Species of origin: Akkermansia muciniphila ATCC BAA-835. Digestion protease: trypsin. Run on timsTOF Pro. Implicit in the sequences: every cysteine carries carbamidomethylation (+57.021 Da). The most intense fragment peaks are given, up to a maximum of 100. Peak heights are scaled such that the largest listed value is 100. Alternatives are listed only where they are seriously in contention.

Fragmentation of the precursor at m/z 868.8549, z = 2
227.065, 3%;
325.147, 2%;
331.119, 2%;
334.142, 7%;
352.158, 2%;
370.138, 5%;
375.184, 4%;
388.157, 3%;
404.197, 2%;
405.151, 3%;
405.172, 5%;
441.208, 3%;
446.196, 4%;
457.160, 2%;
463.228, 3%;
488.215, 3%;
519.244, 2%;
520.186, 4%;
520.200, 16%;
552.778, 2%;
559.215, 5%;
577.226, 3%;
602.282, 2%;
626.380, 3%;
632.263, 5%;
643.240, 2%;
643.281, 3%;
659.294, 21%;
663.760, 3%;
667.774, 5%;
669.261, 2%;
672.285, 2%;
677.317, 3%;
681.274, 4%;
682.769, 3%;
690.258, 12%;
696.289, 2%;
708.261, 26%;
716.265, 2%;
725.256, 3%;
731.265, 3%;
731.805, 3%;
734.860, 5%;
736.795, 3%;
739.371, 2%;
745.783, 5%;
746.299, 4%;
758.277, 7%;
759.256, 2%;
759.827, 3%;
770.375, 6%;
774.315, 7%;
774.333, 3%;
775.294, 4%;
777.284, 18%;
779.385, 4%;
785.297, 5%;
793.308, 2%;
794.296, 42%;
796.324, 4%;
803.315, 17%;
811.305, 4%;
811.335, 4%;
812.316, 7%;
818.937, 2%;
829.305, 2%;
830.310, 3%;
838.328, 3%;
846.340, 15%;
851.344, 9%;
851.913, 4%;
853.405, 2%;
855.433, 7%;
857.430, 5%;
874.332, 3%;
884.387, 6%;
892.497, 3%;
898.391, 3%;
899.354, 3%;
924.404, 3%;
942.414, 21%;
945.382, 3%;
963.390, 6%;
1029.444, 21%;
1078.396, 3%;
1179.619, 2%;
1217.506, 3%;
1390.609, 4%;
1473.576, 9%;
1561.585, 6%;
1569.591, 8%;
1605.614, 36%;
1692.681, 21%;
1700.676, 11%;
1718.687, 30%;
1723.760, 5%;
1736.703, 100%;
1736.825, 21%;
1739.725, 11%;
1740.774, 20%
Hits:
#1 FGEADGMSPADGT(-h2o)GSQDL - 70%
#2 FGEADGMSPADGTGS(-h2o)QDL - 10%
These differ only in where the modification sits.
Protein: Uncharacterized protein (Amuc_1394, B2UKU5)
Organism: Akkermansia muciniphila
Precursor neutral mass: 1735.695 Da
Matched peaks, assuming the first: 334.142 [b3], 375.184 [y3], 405.172 [b4], 519.244 [y5], 520.200 [b5], 559.215 [b6-H2O], 577.226 [b6], 602.282 [y6], 659.294 [y7], 690.258 [b7-H2O], 708.261 [b7], 774.333 [y8], 777.284 [b8-H2O], 874.332 [b9-H2O], 924.404 [y10-H2O], 942.414 [y10], 945.382 [b10-H2O], 963.390 [b10], 1029.444 [y11], 1078.396 [b11], 1217.506 [y13], 1473.576 [b16-NH3], 1605.614 [b17], 1736.703 [parent]